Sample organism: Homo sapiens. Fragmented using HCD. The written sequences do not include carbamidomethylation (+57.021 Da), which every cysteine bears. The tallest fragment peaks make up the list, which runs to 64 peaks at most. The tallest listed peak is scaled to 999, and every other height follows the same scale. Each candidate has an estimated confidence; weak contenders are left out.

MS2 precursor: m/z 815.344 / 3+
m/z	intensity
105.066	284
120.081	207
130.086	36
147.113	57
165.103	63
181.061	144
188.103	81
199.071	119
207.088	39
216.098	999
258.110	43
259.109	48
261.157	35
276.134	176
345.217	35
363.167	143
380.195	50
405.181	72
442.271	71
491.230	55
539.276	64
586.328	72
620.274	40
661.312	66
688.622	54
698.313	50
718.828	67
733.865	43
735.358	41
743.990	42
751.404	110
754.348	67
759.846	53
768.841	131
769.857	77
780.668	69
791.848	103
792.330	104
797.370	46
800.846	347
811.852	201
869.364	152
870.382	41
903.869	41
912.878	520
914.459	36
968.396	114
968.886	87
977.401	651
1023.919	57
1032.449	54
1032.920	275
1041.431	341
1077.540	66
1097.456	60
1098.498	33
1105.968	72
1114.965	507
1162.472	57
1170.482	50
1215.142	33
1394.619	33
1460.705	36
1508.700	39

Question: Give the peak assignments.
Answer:
120.081	imm. F
130.086	y1-NH3
147.113	y1
188.103	a2
199.071	b2-NH3
216.098	b2
258.110	int. QE
276.134	int. QF
345.217	y3
363.167	b3
405.181	int. FQE
442.271	y4
491.230	b4
539.276	y10++
586.328	y6
620.274	b5
661.312	y12++
718.828	y13++
754.348	y14++
811.852	y15++
869.364	y16++
903.869	y17-H2O++
912.878	y17++
914.459	y9
968.396	y18-H2O++
968.886	y18-NH3++
977.401	y18++
1032.920	y19-NH3++
1041.431	y19++
1077.540	y10
1105.968	y20-H2O++
1114.965	y20++
1170.482	y21-NH3++

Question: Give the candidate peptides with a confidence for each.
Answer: SQFQESDDADEDYGRDSGPPTK
Conf.: 99%